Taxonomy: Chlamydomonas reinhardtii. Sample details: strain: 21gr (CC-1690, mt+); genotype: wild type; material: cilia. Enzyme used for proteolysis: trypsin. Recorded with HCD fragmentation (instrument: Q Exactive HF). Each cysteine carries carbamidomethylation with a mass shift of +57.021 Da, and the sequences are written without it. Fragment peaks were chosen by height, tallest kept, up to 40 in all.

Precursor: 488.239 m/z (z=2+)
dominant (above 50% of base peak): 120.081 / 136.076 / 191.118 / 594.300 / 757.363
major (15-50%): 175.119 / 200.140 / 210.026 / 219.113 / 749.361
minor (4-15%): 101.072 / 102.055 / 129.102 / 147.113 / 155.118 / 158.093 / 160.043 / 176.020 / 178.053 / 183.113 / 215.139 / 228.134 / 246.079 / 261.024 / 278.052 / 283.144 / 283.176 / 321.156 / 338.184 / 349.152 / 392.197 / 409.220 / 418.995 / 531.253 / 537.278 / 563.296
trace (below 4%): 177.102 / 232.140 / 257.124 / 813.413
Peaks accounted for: y1 at 175.119; y2 at 338.184; y3 at 409.220; y4 at 537.278; y5 at 594.300; y6 at 757.363; b2 at 219.113; y1-NH3 at 158.093; y2-NH3 at 321.156; y3-NH3 at 392.197; a2 at 191.118; int GQA at 257.124; int YGQ at 349.152; imm Q at 101.072; imm F at 120.081; imm Y at 136.076
Best match: AFYGQAYR 0.99
Modifications: none; Molecular formula: C46H62N12O12; From protein: Uncharacterized protein (CHLRE_07g321400v5, A0A2K3DJ22); Protein positions: 1452-1459; Precursor neutral mass: 974.463 Da; Residues whose order the peaks leave open: A1-F2